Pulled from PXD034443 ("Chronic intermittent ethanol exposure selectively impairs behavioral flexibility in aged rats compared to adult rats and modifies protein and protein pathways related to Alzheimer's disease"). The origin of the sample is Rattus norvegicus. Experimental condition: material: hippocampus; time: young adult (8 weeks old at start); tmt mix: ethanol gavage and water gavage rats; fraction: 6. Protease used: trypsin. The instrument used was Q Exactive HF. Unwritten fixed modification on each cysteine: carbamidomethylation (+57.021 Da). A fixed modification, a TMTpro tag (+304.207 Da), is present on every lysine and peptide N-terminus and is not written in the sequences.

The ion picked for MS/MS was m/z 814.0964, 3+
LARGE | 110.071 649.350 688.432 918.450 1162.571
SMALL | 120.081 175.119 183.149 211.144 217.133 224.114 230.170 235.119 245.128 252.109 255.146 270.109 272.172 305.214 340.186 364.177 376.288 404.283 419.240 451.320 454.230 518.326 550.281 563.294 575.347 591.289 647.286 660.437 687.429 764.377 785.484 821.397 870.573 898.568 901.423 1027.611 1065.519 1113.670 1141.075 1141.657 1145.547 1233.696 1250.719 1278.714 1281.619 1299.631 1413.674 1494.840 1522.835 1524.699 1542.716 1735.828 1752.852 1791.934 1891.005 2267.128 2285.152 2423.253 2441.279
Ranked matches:
1. VNGLPIENHPFPGDVMFPR [firm]
Calculated mass: 2439.2694 Da
Mass error: -0.8 ppm
Share of listed intensity explained: 93%
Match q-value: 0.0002
Observed mass: 2439.267 Da
Residues whose order the peaks leave open: none
Marked peaks:
175.119 → y1 +R
272.172 → y2 +P
419.240 → y3 +F
550.281 → y4 +M
649.350 → y5 +V
764.377 → y6 +D
821.397 → y7 +G
918.450 → y8 +P
1065.519 → y9 +F
1162.571 → y10 +P
1299.631 → y11 +H
1413.674 → y12 +N
1542.716 → y13 +E
1752.852 → y15 +PI
404.283 → b1 +V
518.326 → b2 +N
575.347 → b3 +G
688.432 → b4 +L
785.484 → b5 +P
898.568 → b6 +I
1027.611 → b7 +E
1141.657 → b8 +N
1278.714 → b9 +H
1522.835 → b11 +PF
1791.934 → b14 +PGD
1891.005 → b15 +V
255.146 → y2-NH3
901.423 → y8-NH3
1145.547 → y10-NH3
1281.619 → y11-H2O
1524.699 → y13-H2O
1735.828 → y15-NH3
376.288 → a1
660.437 → a4
870.573 → a6
1250.719 → a9
1494.840 → a11
183.149 → int(LP-CO)
211.144 → int(LP)
217.133 → int(PF-CO)
224.114 → int(NH-CO)
235.119 → int(HP)
245.128 → int(PF)
252.109 → int(NH)
270.109 → int(PGD)
340.186 → int(PIE)
454.230 → int(PIEN)
591.289 → int(PIENH)
647.286 → int(PGDVMF)
110.071 → imm H
120.081 → imm F
305.214 → whole tag